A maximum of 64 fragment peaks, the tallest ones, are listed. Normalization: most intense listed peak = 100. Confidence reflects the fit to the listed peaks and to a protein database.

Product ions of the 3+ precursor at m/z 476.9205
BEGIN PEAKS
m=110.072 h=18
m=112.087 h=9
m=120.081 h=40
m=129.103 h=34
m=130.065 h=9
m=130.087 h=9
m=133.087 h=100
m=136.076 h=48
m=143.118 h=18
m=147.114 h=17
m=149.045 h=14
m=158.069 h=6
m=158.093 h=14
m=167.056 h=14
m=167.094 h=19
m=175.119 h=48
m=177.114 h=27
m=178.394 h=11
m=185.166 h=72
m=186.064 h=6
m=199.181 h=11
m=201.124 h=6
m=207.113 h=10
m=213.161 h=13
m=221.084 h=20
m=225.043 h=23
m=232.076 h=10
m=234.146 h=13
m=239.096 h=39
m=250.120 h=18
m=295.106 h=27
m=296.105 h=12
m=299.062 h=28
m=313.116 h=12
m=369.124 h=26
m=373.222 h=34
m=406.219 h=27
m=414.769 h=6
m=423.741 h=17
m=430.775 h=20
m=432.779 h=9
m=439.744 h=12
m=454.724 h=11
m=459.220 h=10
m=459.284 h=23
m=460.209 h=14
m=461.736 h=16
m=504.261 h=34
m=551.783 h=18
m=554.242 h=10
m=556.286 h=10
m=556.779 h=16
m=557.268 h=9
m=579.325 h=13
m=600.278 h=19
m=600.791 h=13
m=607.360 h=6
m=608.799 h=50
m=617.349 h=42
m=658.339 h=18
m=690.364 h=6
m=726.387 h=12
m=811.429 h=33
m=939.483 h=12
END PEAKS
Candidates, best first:
#1 LVNYQH(cam)LMPTR (90%)
Precursor error: +3.7 ppm
Matched intensity: 40%
Backbone bonds with an ion: 9 of 10
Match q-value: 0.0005
Stretches of unproven order: P9-T10
Peak annotations:
110.072 → Imm-H
112.087 → Imm-R-NH3
136.076 → Imm-Y
158.093 → y1-NH3
175.119 → y1
185.166 → a2
213.161 → b2
373.222 → y3
406.219 → y6(2+)
461.736 → y7-NH3(2+)
504.261 → y4
551.783 → y8(2+)
600.278 → y9-NH3(2+)
608.799 → y9(2+)
617.349 → y5
658.339 → y10(2+)
811.429 → y6
939.483 → y7

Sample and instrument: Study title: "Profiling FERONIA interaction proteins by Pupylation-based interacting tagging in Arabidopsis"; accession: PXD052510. The sample comes from Arabidopsis thaliana. Sample conditions: strain: Col-0; extract: anti-FLAG immunoprecipitation of pupylated proteins. The protease here was trypsin. The fragmentation method was HCD, and the measurements were made on Orbitrap Fusion Lumos.